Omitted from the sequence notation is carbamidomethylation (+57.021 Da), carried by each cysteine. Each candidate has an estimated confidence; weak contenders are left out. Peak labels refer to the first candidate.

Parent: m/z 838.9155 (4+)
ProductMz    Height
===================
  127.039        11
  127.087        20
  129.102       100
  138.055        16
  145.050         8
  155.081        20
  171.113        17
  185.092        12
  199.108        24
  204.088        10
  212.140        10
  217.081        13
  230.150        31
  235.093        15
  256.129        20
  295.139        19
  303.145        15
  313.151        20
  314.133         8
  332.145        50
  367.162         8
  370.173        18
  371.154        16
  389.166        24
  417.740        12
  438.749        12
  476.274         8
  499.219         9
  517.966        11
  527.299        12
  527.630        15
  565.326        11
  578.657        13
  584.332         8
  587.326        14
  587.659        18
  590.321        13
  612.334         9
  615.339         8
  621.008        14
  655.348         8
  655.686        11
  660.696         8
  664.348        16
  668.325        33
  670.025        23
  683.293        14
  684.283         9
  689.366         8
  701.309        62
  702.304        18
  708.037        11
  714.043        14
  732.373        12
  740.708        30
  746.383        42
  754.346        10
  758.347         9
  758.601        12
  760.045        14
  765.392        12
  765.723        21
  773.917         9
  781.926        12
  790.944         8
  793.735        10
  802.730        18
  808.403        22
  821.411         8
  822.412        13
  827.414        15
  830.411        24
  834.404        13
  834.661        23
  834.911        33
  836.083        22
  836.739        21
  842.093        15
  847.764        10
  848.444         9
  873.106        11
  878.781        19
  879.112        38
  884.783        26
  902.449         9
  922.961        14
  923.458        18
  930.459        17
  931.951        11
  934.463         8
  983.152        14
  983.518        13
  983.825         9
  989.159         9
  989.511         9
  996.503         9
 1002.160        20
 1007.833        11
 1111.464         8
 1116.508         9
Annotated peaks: y2 235.093; y3 332.145; y4 389.166; y7 701.309; y9 930.459; y11 1116.508; b3 476.274; b6++ 438.749; b8++ 565.326; b12+++ 527.299; b16+++ 670.025; b18+++ 708.037; b19+++ 746.383; b20+++ 765.392; b21+++ 808.403; b22+++ 842.093; b23+++ 884.783; b27+++ 1007.833; y2-H2O 217.081; y3-H2O 314.133; y4-H2O 371.154; y5-H2O 499.219; y7-H2O 683.293; y7-NH3 684.283; b2-NH3 303.145; b12-NH3++ 781.926; prec-H2O++++ 834.404; prec-NH3++++ 834.661; GPT internal 256.129; PSQ-H2O internal 295.139; PSQ internal 313.151; PSQG internal 370.173; b12+++ isotope 527.630; b20+++ isotope 765.723; prec-NH3++++ isotope 834.911
Proposed sequence: YRRPFRPRPPQQPTTEGGDGETKPSQGPTD
Probability: 0.90
Alternatives: none in contention
Formula: C143H222N46O48 | Monoisotopic mass: 3351.6345 Da | Error: -0.5 ppm | Bond coverage: 14 of 29 | Cleavage: one end was not made by the enzyme

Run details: The biological source of the sample is Mus musculus. The sample: material: testis. The proteins were cleaved with trypsin. Instrument | LTQ Orbitrap Velos.